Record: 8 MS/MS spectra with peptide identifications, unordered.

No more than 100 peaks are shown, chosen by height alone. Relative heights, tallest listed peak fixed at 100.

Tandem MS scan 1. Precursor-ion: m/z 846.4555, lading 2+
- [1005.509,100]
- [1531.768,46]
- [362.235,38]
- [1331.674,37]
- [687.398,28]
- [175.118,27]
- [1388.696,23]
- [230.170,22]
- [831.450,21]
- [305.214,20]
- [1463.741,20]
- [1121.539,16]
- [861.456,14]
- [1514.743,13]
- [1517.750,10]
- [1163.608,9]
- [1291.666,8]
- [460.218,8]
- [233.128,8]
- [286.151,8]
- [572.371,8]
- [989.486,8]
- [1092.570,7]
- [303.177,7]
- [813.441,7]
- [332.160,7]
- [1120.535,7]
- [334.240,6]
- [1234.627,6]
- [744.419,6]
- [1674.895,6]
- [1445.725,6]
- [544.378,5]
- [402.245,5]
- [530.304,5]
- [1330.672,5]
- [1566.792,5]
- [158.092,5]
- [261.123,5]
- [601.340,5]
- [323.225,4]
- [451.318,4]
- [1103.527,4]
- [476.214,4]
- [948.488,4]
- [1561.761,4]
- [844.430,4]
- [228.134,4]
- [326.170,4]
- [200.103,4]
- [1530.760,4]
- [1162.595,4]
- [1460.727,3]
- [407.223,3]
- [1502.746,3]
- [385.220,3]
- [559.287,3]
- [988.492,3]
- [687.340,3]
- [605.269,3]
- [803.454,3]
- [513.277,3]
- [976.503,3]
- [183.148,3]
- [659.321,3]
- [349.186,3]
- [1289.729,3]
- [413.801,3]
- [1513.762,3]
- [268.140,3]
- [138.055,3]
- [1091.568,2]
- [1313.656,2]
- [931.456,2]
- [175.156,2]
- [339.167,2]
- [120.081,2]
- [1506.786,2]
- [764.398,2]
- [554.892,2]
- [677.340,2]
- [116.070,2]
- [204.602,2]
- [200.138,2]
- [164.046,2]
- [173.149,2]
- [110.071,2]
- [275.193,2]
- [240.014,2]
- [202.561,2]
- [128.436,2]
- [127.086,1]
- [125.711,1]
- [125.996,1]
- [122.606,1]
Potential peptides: {"(tmtpro)-GPLDGSPYAQVQR": 0.99}
Mods: a TMTpro tag on the N-terminus
Observed mass: 1690.896 Da
Residues the ladder does not order: P2-L3
Annotated peaks:
y(9) 1005.51
b(1) 362.24
b(4) 687.40
y(1) 175.12
b(6) 831.45
intact tag 305.21
y(7) 861.46
int(PYAQ) 460.22
int(PY-CO) 233.13
y(2)-NH3 286.15
b(3) 572.37
y(2) 303.18
b(6)-H2O 813.44
int(PYA) 332.16
y(10) 1120.54
a(1) 334.24
b(5) 744.42
a(3) 544.38
y(3) 402.25
y(4) 530.30
y(12) 1330.67
y(1)-NH3 158.09
int(PY) 261.12
y(5) 601.34
y(8) 948.49
y(7)-NH3 844.43
int(QV) 228.13
int(PLD) 326.17
int(AQ) 200.10
b(9) 1162.60
y(3)-NH3 385.22
int(PYAQV) 559.29
int(PYAQVQ) 687.34
a(6) 803.45
y(4)-NH3 513.28
b(8) 1091.57
y(12)-NH3 1313.66
y(8)-NH3 931.46
y(6) 764.40
int(QV-CO) 200.14

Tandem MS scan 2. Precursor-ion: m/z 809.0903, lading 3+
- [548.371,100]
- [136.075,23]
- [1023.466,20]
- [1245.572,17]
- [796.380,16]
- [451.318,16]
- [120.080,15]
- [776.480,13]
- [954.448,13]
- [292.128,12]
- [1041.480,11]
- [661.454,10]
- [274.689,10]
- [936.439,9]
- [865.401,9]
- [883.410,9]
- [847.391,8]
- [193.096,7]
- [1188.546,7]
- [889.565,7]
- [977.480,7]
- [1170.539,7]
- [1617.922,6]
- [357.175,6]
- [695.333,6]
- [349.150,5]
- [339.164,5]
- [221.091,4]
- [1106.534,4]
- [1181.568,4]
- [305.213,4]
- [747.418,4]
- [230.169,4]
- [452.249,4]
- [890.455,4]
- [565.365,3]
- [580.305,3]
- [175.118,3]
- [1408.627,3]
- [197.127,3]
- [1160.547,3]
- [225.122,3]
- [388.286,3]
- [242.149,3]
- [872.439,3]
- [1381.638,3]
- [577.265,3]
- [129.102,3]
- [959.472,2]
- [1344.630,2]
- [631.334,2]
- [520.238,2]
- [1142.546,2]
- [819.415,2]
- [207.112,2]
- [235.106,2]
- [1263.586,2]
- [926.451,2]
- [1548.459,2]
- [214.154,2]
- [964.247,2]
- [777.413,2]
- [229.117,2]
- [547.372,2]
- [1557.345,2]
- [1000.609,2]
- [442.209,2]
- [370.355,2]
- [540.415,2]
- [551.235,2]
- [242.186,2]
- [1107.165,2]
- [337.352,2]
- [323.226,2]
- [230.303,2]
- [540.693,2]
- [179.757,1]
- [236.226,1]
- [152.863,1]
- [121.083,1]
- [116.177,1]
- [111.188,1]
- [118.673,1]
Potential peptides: {"(tmtpro)-M(ox)QDTSASFGYQLDLPK(tmtpro)": 0.99}
Mods: a TMTpro tag on the N-terminus, oxidation on M1 and a TMTpro tag on K16
Observed mass: 2424.249 Da
Residues the ladder does not order: none
Annotated peaks:
y(2) 548.37
imm Y 136.08
b(7)-H2O 1023.47
b(9) 1245.57
b(4) 796.38
y(1) 451.32
imm F 120.08
y(4) 776.48
b(6) 954.45
int(YQ) 292.13
b(7) 1041.48
y(3) 661.45
y(2)²⁺ 274.69
b(6)-H2O 936.44
b(5)-H2O 865.40
b(5) 883.41
int(GY-CO) 193.10
b(8) 1188.55
y(5) 889.57
b(7)-CH4SO 977.48
b(8)-H2O 1170.54
int(QLD) 357.18
b(3) 695.33
int(GYQ) 349.15
int(GY) 221.09
b(9)-CH4SO 1181.57
intact tag 305.21
b(1) 452.25
b(6)-CH4SO 890.46
b(2) 580.31
b(10) 1408.63
a(8) 1160.55
int(QL) 242.15
b(10)-CH4SO 1344.63
b(3)-CH4SO 631.33
int(YQLD) 520.24
b(5)-CH4SO 819.42
int(SF-CO) 207.11
int(SF) 235.11
a(6) 926.45
int(QL-CO) 214.15
int(LD) 229.12
imm F 13C 121.08

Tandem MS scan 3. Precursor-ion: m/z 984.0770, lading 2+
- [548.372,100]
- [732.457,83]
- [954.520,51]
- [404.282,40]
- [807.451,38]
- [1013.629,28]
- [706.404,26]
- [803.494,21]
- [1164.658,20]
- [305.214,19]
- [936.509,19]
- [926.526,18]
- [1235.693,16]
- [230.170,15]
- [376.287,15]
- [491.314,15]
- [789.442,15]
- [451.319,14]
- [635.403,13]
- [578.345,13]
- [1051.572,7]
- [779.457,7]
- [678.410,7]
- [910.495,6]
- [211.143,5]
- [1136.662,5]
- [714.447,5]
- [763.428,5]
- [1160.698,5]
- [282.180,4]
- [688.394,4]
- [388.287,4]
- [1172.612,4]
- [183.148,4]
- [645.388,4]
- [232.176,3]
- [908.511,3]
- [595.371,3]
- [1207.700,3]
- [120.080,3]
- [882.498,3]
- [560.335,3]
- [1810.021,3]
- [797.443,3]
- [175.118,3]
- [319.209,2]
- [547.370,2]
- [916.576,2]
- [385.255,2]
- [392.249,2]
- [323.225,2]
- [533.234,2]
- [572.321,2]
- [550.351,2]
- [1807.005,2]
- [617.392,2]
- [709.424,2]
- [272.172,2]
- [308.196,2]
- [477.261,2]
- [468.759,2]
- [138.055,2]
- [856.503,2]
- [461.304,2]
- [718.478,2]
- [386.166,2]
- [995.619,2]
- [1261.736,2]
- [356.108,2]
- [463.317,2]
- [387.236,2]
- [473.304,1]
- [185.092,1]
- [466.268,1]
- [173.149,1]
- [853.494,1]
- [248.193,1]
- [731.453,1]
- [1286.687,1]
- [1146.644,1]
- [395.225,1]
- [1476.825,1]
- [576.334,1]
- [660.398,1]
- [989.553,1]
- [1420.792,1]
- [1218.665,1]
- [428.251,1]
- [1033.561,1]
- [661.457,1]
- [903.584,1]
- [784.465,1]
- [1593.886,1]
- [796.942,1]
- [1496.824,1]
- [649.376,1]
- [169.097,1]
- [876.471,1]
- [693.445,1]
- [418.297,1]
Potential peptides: {"(tmtpro)-VSSQTFPLAPSPK(tmtpro)": 0.99}
Mods: a TMTpro tag on the N-terminus and a TMTpro tag on K13
Observed mass: 1966.139 Da
Residues the ladder does not order: none
Annotated peaks:
y(2) 548.37
y(4) 732.46
b(6) 954.52
b(1) 404.28
b(5) 807.45
y(7) 1013.63
b(4) 706.40
y(5) 803.49
b(8) 1164.66
intact tag 305.21
b(6)-H2O 936.51
a(6) 926.53
b(9) 1235.69
a(1) 376.29
b(2) 491.31
b(5)-H2O 789.44
y(1) 451.32
y(3) 635.40
b(3) 578.35
b(7) 1051.57
a(5) 779.46
a(4) 678.41
int(PL) 211.14
a(8) 1136.66
y(4)-H2O 714.45
y(8) 1160.70
int(PLA) 282.18
b(4)-H2O 688.39
int(PL-CO) 183.15
a(9) 1207.70
imm F 120.08
b(3)-H2O 560.34
y(6) 916.58
a(3) 550.35
y(3)-H2O 617.39
y(7)-H2O 995.62
y(9) 1261.74
a(2) 463.32
b(2)-H2O 473.30
int(PS) 185.09
int(PLAPS) 466.27
b(8)-H2O 1146.64
y(11) 1476.83
b(9)-NH3 1218.67
b(7)-H2O 1033.56
int(AP) 169.10

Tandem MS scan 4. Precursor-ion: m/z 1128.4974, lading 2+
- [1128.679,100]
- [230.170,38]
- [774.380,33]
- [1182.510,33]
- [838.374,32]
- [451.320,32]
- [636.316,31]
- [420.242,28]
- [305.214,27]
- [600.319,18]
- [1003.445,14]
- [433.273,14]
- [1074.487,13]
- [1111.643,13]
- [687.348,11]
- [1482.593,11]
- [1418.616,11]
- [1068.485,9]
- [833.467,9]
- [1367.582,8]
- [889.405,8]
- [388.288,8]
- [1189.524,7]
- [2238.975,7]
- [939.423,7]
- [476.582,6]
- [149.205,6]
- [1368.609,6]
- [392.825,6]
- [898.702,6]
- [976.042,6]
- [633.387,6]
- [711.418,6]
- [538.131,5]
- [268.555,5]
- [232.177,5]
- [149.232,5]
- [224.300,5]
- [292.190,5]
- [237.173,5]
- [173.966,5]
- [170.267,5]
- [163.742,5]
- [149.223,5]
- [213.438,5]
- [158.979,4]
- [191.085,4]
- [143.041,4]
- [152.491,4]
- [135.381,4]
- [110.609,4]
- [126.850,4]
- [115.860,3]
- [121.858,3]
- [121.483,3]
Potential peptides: {"[+304.2071]-DTDSDTQDANDSSC[+45.9877]K[+304.2071]": 0.90}
Observed mass: 2254.980 Da
Annotated peaks:
y(4) 774.38
b(8) 1182.51
b(5) 838.37
y(1) 451.32
b(3) 636.32
b(1) 420.24
intact tag 305.21
y(2) 600.32
y(6) 1003.45
y(7) 1074.49
y(3) 687.35
y(10) 1418.62
b(10) 1367.58
y(5) 889.41
y(8) 1189.52
b(6) 939.42

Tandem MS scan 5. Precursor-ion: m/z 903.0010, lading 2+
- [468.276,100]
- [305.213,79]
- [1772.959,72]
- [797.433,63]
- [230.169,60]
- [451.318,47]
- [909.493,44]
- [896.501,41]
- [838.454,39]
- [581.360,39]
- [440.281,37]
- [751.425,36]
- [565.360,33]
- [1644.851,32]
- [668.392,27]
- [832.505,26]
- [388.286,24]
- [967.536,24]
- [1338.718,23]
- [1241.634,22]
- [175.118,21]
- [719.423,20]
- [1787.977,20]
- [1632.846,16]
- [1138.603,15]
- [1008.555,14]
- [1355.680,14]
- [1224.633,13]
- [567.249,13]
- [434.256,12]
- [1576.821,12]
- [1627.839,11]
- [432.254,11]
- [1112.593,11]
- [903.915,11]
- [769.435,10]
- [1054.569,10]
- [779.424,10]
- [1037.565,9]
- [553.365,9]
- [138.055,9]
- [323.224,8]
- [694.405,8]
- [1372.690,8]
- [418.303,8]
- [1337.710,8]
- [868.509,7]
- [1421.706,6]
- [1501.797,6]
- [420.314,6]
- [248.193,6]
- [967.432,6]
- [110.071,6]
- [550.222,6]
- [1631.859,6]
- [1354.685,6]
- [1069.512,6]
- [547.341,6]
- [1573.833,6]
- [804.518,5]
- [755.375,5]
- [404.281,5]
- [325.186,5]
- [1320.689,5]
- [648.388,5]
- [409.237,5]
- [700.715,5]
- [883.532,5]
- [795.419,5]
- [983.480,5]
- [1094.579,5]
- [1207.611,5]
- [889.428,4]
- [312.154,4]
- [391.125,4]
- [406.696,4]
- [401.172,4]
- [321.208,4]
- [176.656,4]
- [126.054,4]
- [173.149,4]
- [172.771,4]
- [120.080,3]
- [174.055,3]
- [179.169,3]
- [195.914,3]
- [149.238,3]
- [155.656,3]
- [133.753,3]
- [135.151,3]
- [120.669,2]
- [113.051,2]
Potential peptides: {"(tmtpro)-YLSEVASGENK(tmtpro)": 0.99}
Mods: a TMTpro tag on the N-terminus and a TMTpro tag on K11
Observed mass: 1803.987 Da
Residues the ladder does not order: none
Annotated peaks:
b(1) 468.28
intact tag 305.21
b(4) 797.43
y(1) 451.32
y(6) 909.49
b(5) 896.50
y(5) 838.45
b(2) 581.36
a(1) 440.28
y(4) 751.43
y(2) 565.36
b(3) 668.39
b(6) 967.54
y(7) 1008.56
y(9) 1224.63
a(4) 769.44
b(7) 1054.57
b(4)-H2O 779.42
a(2) 553.37
y(3) 694.41
y(10) 1337.71
a(5) 868.51
b(10) 1354.69
y(10)-NH3 1320.69
y(9)-NH3 1207.61
reporter 135.15

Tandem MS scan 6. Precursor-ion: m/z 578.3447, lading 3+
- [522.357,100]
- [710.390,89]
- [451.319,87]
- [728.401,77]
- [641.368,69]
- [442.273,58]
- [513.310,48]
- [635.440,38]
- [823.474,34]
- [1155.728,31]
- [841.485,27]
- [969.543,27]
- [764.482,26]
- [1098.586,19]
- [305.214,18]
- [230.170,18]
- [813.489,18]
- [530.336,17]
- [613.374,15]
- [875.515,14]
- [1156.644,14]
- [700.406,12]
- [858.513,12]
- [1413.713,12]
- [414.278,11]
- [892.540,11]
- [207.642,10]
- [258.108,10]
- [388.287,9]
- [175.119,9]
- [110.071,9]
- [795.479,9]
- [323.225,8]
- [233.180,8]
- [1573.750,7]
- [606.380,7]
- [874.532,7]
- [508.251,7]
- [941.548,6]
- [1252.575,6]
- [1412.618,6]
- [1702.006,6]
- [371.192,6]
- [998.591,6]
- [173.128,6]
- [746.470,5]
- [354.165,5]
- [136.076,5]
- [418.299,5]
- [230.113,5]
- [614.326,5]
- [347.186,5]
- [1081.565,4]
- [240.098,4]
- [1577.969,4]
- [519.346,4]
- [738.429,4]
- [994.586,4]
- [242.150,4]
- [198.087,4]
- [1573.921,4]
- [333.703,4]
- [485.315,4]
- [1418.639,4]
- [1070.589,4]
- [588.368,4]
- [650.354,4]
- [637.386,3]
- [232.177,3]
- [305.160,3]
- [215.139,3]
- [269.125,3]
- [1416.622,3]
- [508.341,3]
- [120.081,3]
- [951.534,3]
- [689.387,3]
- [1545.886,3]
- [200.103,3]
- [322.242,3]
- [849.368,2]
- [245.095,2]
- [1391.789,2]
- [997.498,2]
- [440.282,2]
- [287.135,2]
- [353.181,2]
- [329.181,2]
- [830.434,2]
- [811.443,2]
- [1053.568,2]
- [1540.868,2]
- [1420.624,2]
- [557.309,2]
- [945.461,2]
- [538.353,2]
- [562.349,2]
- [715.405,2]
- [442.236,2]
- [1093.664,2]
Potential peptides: {"(tmtpro)-HAQSLQELAK(tmtpro)": 0.99}
Mods: a TMTpro tag on the N-terminus and a TMTpro tag on K10
Observed mass: 1732.012 Da
Residues the ladder does not order: none
Annotated peaks:
y(2) 522.36
b(4)-H2O 710.39
y(1) 451.32
b(4) 728.40
b(3) 641.37
b(1) 442.27
b(2) 513.31
y(3) 635.44
b(5)-H2O 823.47
b(5) 841.49
b(6) 969.54
y(4) 764.48
b(7) 1098.59
intact tag 305.21
a(5) 813.49
a(3) 613.37
y(5)-NH3 875.52
a(4) 700.41
a(1) 414.28
y(5) 892.54
int(QE) 258.11
imm H 110.07
y(5)-H2O 874.53
a(6) 941.55
int(LQE) 371.19
y(4)-H2O 746.47
int(QE-CO) 230.11
b(7)-NH3 1081.57
int(QE-H2O) 240.10
int(LQ) 242.15
a(2) 485.32
a(7) 1070.59
int(AQS-H2O) 269.13
b(6)-H2O 951.53
int(AQ) 200.10
int(AQS) 287.14
int(LQE-H2O) 353.18
int(QSL) 329.18

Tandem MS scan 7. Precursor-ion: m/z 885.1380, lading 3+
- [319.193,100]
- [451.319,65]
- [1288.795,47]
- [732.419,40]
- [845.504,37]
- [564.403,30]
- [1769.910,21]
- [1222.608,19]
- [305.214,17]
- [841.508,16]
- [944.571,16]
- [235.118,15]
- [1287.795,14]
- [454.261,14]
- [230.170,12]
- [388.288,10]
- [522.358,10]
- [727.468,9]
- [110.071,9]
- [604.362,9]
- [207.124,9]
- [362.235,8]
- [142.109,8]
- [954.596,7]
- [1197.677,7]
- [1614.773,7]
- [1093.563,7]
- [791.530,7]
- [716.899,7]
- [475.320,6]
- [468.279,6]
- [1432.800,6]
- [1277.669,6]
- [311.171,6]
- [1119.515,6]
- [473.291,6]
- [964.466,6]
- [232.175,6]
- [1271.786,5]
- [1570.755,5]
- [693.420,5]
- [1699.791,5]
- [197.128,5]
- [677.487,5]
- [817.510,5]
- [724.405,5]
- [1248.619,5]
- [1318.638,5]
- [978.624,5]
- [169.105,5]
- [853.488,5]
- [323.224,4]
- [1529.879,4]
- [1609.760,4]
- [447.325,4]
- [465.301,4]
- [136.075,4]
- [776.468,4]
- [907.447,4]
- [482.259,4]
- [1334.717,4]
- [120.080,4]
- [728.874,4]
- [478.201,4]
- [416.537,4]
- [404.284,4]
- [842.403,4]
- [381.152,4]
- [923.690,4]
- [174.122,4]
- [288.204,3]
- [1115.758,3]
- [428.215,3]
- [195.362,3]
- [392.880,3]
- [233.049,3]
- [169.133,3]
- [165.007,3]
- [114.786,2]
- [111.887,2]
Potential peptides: {"[+304.2071]-GLEQIVC[+45.9877]EPHNEINYLK[+304.2071]": 0.90}
Observed mass: 2652.392 Da
Annotated peaks:
y(1) 451.32
b(4) 732.42
b(5) 845.50
y(2) 564.40
b(8) 1222.61
intact tag 305.21
y(4) 841.51
b(6) 944.57
y(3) 727.47
imm H 110.07
b(3) 604.36
b(1) 362.24
y(5) 954.60
y(7) 1197.68
b(7) 1093.56
b(2) 475.32
b(11) 1570.76
b(12) 1699.79
a(5) 817.51
a(2) 447.33
imm Y 136.08
int(EPHN) 478.20
int(HNE) 381.15

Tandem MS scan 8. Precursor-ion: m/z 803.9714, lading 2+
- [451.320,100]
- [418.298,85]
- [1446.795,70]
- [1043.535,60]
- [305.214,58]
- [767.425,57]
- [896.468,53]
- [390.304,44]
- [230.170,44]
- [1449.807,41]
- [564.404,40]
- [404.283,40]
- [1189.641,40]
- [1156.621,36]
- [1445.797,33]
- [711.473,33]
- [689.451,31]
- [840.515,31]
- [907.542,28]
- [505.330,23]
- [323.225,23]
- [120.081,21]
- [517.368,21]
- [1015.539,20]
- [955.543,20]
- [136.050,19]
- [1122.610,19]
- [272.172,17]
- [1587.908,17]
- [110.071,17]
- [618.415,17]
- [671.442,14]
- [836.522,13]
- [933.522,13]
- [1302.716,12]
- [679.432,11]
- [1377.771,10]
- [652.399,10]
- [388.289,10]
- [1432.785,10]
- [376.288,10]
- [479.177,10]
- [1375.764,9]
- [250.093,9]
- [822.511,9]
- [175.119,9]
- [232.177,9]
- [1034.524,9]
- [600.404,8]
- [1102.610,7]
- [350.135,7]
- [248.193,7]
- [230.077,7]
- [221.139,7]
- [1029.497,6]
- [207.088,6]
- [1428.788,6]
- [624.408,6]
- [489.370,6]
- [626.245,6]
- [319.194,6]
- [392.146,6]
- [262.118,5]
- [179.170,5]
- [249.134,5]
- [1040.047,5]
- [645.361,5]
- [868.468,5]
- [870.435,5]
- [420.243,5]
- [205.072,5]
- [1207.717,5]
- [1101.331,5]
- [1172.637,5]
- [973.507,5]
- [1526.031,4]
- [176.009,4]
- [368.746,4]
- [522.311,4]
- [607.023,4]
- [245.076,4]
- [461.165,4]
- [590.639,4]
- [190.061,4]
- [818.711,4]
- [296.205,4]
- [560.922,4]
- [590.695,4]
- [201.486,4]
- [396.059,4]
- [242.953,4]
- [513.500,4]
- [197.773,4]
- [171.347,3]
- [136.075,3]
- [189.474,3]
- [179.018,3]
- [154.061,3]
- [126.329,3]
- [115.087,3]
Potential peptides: {"(tmtpro)-ISFDEFIK(tmtpro)": 0.99}
Mods: a TMTpro tag on the N-terminus and a TMTpro tag on K8
Observed mass: 1605.928 Da
Residues the ladder does not order: none
Annotated peaks:
y(1) 451.32
b(1) 418.30
b(6) 1043.54
intact tag 305.21
b(4) 767.43
b(5) 896.47
a(1) 390.30
y(2) 564.40
y(7) 1189.64
b(7) 1156.62
y(3) 711.47
y(4) 840.52
b(2) 505.33
imm F 120.08
a(6) 1015.54
y(5) 955.54
b(3) 652.40
int(SFDE) 479.18
y(4)-H2O 822.51
y(6) 1102.61
int(SFD) 350.14
a(3) 624.41
int(FDE) 392.15
a(5) 868.47
int(DE) 245.08

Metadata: Derived from Mus musculus. The proteins were cleaved with trypsin. Analysis was carried out on Orbitrap Fusion Lumos.